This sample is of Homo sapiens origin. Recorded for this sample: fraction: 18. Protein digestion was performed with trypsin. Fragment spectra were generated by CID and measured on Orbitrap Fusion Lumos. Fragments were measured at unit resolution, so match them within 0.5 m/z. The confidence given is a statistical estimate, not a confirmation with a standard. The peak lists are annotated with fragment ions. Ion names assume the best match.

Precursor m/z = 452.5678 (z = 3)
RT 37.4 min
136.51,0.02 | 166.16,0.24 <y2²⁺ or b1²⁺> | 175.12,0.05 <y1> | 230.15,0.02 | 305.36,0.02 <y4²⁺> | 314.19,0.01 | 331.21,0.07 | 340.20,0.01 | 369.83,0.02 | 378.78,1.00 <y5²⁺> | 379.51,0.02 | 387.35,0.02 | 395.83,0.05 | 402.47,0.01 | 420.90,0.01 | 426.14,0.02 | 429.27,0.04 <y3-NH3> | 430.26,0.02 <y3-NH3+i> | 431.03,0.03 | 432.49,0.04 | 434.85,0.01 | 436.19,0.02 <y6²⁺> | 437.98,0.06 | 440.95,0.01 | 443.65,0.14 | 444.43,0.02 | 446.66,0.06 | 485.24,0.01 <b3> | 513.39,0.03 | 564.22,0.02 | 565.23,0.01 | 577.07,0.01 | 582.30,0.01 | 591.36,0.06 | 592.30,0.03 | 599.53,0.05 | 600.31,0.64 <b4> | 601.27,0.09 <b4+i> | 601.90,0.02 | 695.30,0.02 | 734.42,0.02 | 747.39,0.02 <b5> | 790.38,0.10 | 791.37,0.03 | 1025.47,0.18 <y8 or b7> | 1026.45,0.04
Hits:
- [+229.1629]-TPGDFYDRR, 99%
Mods: a TMT 6/10/11-plex tag on the N-terminus
Elemental formula: C57[13C]4H91N16[15N]O18
Precursor mass error: -1.2 ppm
Bond coverage: 4 of 8
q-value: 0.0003
Source protein: Girdin (CCDC88A, Q3V6T2)
Residues: 1739-1747
Species: Homo sapiens
Precursor neutral mass: 1354.682 Da